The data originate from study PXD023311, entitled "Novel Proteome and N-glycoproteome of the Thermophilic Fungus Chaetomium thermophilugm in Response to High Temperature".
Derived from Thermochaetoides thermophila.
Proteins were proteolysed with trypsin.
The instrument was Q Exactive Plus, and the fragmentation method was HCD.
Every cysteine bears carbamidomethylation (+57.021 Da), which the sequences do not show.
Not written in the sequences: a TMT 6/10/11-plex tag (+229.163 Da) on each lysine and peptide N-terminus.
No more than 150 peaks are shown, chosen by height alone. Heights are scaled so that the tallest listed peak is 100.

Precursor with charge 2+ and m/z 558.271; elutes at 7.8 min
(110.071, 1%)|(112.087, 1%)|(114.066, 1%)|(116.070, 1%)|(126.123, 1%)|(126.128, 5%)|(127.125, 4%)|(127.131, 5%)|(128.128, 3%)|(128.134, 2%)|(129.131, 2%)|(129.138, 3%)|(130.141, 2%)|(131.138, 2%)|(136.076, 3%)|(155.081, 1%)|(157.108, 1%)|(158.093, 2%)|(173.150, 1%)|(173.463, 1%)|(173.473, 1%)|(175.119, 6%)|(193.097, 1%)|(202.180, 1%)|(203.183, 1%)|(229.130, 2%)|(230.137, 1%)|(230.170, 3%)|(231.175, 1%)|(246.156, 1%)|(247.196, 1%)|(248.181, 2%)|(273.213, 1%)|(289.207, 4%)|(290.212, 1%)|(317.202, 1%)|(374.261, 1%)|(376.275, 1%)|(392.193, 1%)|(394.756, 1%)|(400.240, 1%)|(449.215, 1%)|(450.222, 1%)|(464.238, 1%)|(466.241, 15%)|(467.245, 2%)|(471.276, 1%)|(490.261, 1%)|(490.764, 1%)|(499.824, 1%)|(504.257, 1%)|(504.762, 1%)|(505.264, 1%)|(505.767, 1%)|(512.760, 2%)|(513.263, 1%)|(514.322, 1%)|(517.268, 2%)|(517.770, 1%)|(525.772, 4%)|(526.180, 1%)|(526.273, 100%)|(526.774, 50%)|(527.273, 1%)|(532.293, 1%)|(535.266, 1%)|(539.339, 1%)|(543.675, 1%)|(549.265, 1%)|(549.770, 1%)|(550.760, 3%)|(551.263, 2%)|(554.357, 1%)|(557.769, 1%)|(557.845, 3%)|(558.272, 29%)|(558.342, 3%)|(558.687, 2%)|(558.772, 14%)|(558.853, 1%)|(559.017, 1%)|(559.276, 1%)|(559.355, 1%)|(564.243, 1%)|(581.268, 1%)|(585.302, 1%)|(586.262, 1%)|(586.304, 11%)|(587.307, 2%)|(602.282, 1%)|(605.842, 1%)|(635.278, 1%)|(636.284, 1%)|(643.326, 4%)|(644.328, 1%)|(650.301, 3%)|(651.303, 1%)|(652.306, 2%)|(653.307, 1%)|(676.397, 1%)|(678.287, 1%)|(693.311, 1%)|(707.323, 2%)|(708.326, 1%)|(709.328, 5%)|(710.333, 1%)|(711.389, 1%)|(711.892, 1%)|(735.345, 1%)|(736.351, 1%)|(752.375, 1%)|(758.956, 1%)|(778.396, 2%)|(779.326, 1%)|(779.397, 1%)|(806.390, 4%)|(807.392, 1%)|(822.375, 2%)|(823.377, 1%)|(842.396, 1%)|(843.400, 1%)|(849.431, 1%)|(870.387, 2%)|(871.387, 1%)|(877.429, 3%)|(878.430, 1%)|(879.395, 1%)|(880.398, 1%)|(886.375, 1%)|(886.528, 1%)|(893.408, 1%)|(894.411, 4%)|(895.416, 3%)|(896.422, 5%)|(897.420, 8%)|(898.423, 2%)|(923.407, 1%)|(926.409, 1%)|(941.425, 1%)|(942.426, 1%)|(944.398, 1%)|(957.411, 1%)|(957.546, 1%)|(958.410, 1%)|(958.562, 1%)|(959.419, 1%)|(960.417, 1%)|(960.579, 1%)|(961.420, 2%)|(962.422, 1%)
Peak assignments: 175.119 y1 +R, 246.156 y2 +A, 466.241 y4 +GY, 581.268 y5 +D, 652.306 y6 +A, 317.202 b1 +S, 464.238 b2 +M[Oxidation], 650.301 b4 +AD, 707.323 b5 +G, 870.387 b6 +Y, 941.425 b7 +A, 157.108 y1-H2O, 158.093 y1-NH3, 229.130 y2-NH3, 392.193 y3-NH3, 449.215 y4-NH3, 564.243 y5-NH3, 635.278 y6-NH3, 735.345 y7-CH4SO, 400.240 b2-CH4SO, 471.276 b3-CH4SO, 517.268 b3-H2O, 586.304 b4-CH4SO, 643.326 b5-CH4SO, 806.390 b6-CH4SO, 877.429 b7-CH4SO, 923.407 b7-H2O, 289.207 a1, 842.396 a6, 526.273 prec-CH4SO 2+, 549.265 prec-H2O 2+, 558.272 prec 2+, 112.087 imm R-NH3, 136.076 imm Y, 230.170 whole tag, 126.123 reporter ion, 126.128 reporter ion, 127.125 reporter ion, 127.131 reporter ion, 128.128 reporter ion, 128.134 reporter ion, 129.131 reporter ion, 129.138 reporter ion, 130.141 reporter ion, 131.138 reporter ion, 231.175 whole tag M+1, 290.212 a1 M+1, 467.245 y4 M+1, 526.774 prec-CH4SO 2+ M+1, 527.273 prec-CH4SO 2+ M+2, 549.770 prec-H2O 2+ M+1, 558.772 prec 2+ M+1, 559.276 prec 2+ M+2, 587.307 b4-CH4SO M+1, 636.284 y6-NH3 M+1, 644.328 b5-CH4SO M+1, 651.303 b4 M+1, 653.307 y6 M+1, 708.326 b5 M+1, 736.351 y7-CH4SO M+1, 807.392 b6-CH4SO M+1, 843.400 a6 M+1, 871.387 b6 M+1, 878.430 b7-CH4SO M+1, 942.426 b7 M+1
Sequence: SM[Oxidation]ADGYAR [confident]
Mods: oxidation on M2
Molecular formula: C43[13C]4H75N12[15N]O16S
Theoretical neutral mass: 1114.5280 Da
Explained intensity: 78%
Bond coverage: 7 of 7
Organism: Chaetomium thermophilum
Observed mass: 1114.527 Da
Residues the ladder does not order: none